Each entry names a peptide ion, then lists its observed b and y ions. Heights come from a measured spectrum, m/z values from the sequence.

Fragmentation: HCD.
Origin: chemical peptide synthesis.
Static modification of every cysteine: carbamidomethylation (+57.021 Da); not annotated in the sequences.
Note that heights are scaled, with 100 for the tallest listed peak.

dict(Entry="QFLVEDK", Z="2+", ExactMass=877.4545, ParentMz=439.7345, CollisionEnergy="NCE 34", peakList=[
    (262.1397, 100, "y2"),
    (147.1128, 69, "y1"),
    (490.2508, 64, "y4"),
    (391.1823, 46, "y3"),
    (603.3348, 43, "y5"),
    (750.4033, 7, "y6"),
    (276.1343, 4, "b2"),
    (302.1711, 3, "y5^2"),
    (389.2183, 3, "b3"),
    (732.3563, 2, "b6")
])

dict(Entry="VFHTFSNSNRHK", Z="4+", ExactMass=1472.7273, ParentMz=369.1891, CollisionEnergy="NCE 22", peakList=[
    (458.8936, 100, "y11^3"),
    (545.7731, 30, "y9^2"),
    (421.7150, 13, "y7^2"),
    (409.8708, 12, "y10^3"),
    (495.2492, 6, "y8^2"),
    (614.3025, 4, "y10^2"),
    (147.1128, 3, "y1"),
    (384.2030, 3, "b3"),
    (321.1775, 2, "y5^2"),
    (360.1792, 2, "b6^2"),
    (364.1844, 2, "y9^3"),
    (378.1990, 2, "y6^2"),
    (443.2145, 2, "b11^3")
])

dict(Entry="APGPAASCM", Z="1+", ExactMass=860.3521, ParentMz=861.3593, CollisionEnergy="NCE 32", peakList=[
    (394.2085, 100, "b5"),
    (790.3222, 80, "y8"),
    (323.1714, 77, "b4"),
    (636.2480, 55, "y6"),
    (465.2456, 43, "b6"),
    (226.1186, 34, "b3"),
    (169.0972, 29, "b2"),
    (310.0890, 28, "y2"),
    (693.2695, 27, "y7"),
    (397.1210, 17, "y3"),
    (552.2776, 10, "b7"),
    (468.1581, 8, "y4"),
    (712.3083, 8, "b8"),
    (539.1953, 4, "y5")
])

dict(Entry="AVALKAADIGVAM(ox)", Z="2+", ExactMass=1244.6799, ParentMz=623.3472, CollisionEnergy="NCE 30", peakList=[
    (237.0903, 100, "y2"),
    (166.0532, 68, "y1"),
    (910.5356, 22, "b10"),
    (242.1499, 13, "b3"),
    (1009.6041, 13, "b11"),
    (740.4301, 10, "b8"),
    (393.1802, 9, "y4"),
    (171.1128, 8, "b2"),
    (625.4032, 7, "b7"),
    (355.2340, 6, "b4"),
    (554.3661, 6, "b6"),
    (853.5142, 6, "b9"),
    (336.1588, 4, "y3"),
    (1075.5817, 4, "y11"),
    (1080.6411, 4, "b12"),
    (455.7715, 3, "b10^2"),
    (483.3289, 3, "b5"),
    (506.2643, 3, "y5"),
    (891.4604, 2, "y9"),
    (1004.5445, 2, "y10"),
    (505.3057, 1, "b11^2"),
    (621.2913, 1, "y6")
])

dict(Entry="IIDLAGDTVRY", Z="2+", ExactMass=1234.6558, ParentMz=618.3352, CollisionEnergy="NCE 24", peakList=[
    (1009.4949, 100, "y9"),
    (710.3468, 62, "y6"),
    (781.3839, 53, "y7"),
    (342.2024, 36, "b3"),
    (227.1754, 31, "b2"),
    (894.4680, 18, "y8"),
    (526.3235, 14, "b5"),
    (455.2864, 12, "b4"),
    (527.7982, 8, "b10^2"),
    (1122.5790, 7, "y10"),
    (538.2984, 6, "y4"),
    (653.3253, 6, "y5"),
    (182.0812, 4, "y1"),
    (338.1823, 4, "y2"),
    (561.7931, 3, "y10^2"),
    (505.2511, 2, "y9^2"),
    (698.3719, 2, "b7"),
    (437.2507, 1, "y3"),
    (447.7376, 1, "y8^2"),
    (898.4880, 1, "b9"),
    (1054.5891, 1, "b10")
])

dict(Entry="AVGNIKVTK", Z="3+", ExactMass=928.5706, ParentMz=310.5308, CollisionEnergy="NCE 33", peakList=[
    (248.1605, 100, "y2"),
    (147.1128, 82, "y1"),
    (475.3239, 79, "y4"),
    (347.2289, 67, "y3"),
    (588.4079, 44, "y5"),
    (380.2398, 25, "y7^2"),
    (171.1128, 20, "b2"),
    (759.4723, 20, "y7"),
    (228.1343, 13, "b3"),
    (351.7291, 10, "y6^2"),
    (294.7076, 5, "y5^2"),
    (702.4509, 4, "y6"),
    (429.7740, 1, "y8^2")
])

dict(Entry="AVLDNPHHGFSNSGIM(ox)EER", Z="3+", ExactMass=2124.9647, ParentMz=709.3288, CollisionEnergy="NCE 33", peakList=[
    (978.4369, 100, "y17^2"),
    (171.1128, 89, "b2"),
    (807.3599, 60, "y14^2"),
    (921.8948, 53, "y16^2"),
    (690.3041, 36, "y12^2"),
    (1242.5419, 36, "y11"),
    (758.8335, 31, "y13^2"),
    (750.3451, 30, "y6"),
    (580.2396, 26, "y4"),
    (1379.6008, 26, "y12"),
    (304.1616, 24, "y2"),
    (864.3813, 22, "y15^2"),
    (1038.4520, 22, "y9"),
    (837.3771, 20, "y7"),
    (175.1190, 17, "y1"),
    (951.4200, 14, "y8"),
    (284.1969, 10, "b3"),
    (433.2041, 9, "y3"),
    (399.2238, 6, "b4"),
    (645.3047, 6, "b12^2"),
    (1185.5205, 6, "y10"),
    (693.3236, 3, "y5"),
    (347.1654, 2, "y5^2"),
    (717.3315, 2, "b14^2"),
    (1027.9711, 2, "y18^2"),
    (1376.6342, 2, "b13")
])

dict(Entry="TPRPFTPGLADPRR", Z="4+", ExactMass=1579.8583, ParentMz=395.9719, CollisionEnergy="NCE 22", peakList=[
    (214.6400, 100, "y3^2"),
    (441.2512, 63, "y8^2"),
    (599.3300, 18, "b5"),
    (700.3777, 16, "b6"),
    (493.9442, 11, "y13^3"),
    (350.6925, 8, "b6^2"),
    (392.7249, 8, "y7^2"),
    (428.2728, 6, "y3"),
    (328.1858, 5, "y9^3"),
    (175.1190, 4, "y1"),
    (300.1686, 4, "b5^2"),
    (854.4519, 4, "b8"),
    (484.2716, 3, "b9^2"),
    (577.3036, 3, "b11^2"),
    (294.5032, 2, "y8^3"),
    (355.2088, 2, "b3"),
    (427.7296, 2, "b8^2"),
    (519.7902, 2, "b10^2"),
    (461.5932, 1, "y12^3"),
    (491.7751, 1, "y9^2")
])

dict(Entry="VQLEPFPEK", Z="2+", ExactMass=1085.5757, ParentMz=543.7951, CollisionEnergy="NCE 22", peakList=[
    (228.1343, 100, "b2"),
    (859.4560, 70, "y7"),
    (617.3293, 29, "y5"),
    (494.2609, 18, "y8^2"),
    (341.2183, 17, "b3"),
    (746.3719, 14, "y6"),
    (470.2609, 13, "b4"),
    (373.2082, 12, "y3"),
    (714.3821, 3, "b6"),
    (147.1128, 2, "y1"),
    (987.5146, 2, "y8"),
    (520.2766, 1, "y4")
])